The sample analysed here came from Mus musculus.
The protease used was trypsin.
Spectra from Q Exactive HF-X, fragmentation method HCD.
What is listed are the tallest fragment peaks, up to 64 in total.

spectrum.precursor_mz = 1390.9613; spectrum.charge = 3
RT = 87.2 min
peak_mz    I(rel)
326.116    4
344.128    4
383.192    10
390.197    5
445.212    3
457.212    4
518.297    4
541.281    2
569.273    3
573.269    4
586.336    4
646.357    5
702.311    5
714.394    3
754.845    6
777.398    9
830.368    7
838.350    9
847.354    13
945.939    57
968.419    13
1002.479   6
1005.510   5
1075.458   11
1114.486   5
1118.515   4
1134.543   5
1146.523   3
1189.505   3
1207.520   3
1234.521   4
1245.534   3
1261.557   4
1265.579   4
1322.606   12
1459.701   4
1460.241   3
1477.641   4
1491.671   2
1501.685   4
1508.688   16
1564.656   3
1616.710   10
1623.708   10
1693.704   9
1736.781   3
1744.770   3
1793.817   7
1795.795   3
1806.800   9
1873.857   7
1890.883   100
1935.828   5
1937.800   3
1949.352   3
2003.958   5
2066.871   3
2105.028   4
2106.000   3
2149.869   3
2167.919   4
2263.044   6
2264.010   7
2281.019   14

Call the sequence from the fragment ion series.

Converting the precursor at m/z 1390.9613 (3+) to neutral mass gives 4169.862 Da.

Stepping through the y ions from the C-terminus, beginning from water plus a proton (19.018):
y(n) 390.197: +371.179 = an unread stretch
y(n) 518.297: +128.100 = K
y(n) 646.357: +128.060 = Q
y(n) 777.398: +131.041 = M
y(n) 1005.510: +228.112 = maybe D + L/I, or E + V, or M + P; order not shown
y(n) 1134.543: +129.033 = E
y(n) 1265.579: +131.036 = M
y(n) 1322.606: +57.027 = G
y(n) 1508.688: +186.082 = W
y(n) 1623.708: +115.020 = D
y(n) 1736.781: +113.073 = L/I
y(n) 1793.817: +57.036 = G
y(n) 1890.883: +97.066 = P
y(n) 2003.958: +113.075 = L/I
Beyond the last y ion, up to the whole peptide (MH+): 2166.91 = an unread stretch

b series | from N-terminus | start H+ (1.007):
b(n) 445.212: +444.205 = an unread stretch
b(n) 573.269: +128.057 = Q
b(n) 702.311: +129.042 = E
b(n) 830.368: +128.057 = Q
b(n) 1146.523: +316.155 = an unread stretch
b(n) 1261.557: +115.034 = D
b(n) 1477.641: +216.084 = maybe C + L/I, or D + T, or E + S; order not shown
b(n) 1564.656: +87.015 = S
b(n) 1693.704: +129.048 = E
b(n) 1806.800: +113.096 = L/I
b(n) 1935.828: +129.028 = E
b(n) 2066.871: +131.043 = M
b(n) 2167.919: +101.048 = T
b(n) 2281.019: +113.100 = L/I

That gives (444.205 Da)QEQ(316.155 Da)D(216.084 Da)SELEMTLPGLDWGME(228.112 Da)MQK(371.179 Da); these steps do not settle the rest. Read L as L or I.

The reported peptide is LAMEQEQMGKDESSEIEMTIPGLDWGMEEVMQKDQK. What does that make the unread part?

LAME weighs 444.204, for the gap of 444.205.
MGK weighs 316.157, for the gap of 316.155.
ES weighs 216.075, for the gap of 216.084.
EV weighs 228.111, for the gap of 228.112.
DQK weighs 371.180, for the gap of 371.179.
Whole peptide: calculated 4169.861 Da, measured 4169.862.

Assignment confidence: near certain, 99%
What each peak is: 383.192 is internal PGLD; 390.197 is y3; 445.212 is b4; 518.297 is y4; 569.273 is internal PGLDW; 573.269 is b5; 646.357 is y5; 702.311 is b6; 754.845 is y12++; 777.398 is y6; 830.368 is b7; 838.350 is b15-H2O++; 847.354 is b15++; 945.939 is y16++; 968.419 is b17++; 1002.479 is y17++; 1005.510 is y8; 1075.458 is b19-H2O++; 1118.515 is y19++; 1134.543 is y9; 1146.523 is b10; 1261.557 is b11; 1265.579 is y10; 1322.606 is y11; 1477.641 is b13; 1491.671 is y12-NH3; 1508.688 is y12; 1564.656 is b14; 1623.708 is y13; 1693.704 is b15; 1736.781 is y14; 1793.817 is y15; 1806.800 is b16; 1873.857 is y16-NH3; 1890.883 is y16; 1935.828 is b17; 2003.958 is y17; 2066.871 is b18; 2105.028 is y18; 2167.919 is b19; 2281.019 is b20